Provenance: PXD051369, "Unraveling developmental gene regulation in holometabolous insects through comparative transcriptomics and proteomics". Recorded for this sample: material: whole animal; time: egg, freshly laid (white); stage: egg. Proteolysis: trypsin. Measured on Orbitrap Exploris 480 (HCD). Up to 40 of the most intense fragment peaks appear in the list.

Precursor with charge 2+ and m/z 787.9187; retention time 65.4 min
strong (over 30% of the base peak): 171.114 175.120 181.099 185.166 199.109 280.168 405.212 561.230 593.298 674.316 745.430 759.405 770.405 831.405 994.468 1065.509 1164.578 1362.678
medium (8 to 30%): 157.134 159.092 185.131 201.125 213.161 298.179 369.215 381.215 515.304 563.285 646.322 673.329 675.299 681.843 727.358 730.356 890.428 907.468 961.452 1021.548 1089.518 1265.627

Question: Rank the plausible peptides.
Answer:
1) VIPTVAYTHPDYAK (confidence 99%)

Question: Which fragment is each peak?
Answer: 185.17 = a2, 201.13 = y2-NH3, 213.16 = b2, 280.17 = internal PTV-H2O, 298.18 = internal PTV, 369.22 = internal PTVA, 381.22 = y3, 593.30 = y5, 673.33 = y12-NH3²⁺, 681.84 = y12²⁺, 730.36 = y6, 831.41 = y7, 994.47 = y8, 1065.51 = y9, 1164.58 = y10, 1265.63 = y11, 1362.68 = y12

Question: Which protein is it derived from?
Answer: Presequence protease, mitochondrial (A0A8R2R3P3), residues 840 to 853.

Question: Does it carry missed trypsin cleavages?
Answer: No missed sites.

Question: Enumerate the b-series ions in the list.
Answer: b2.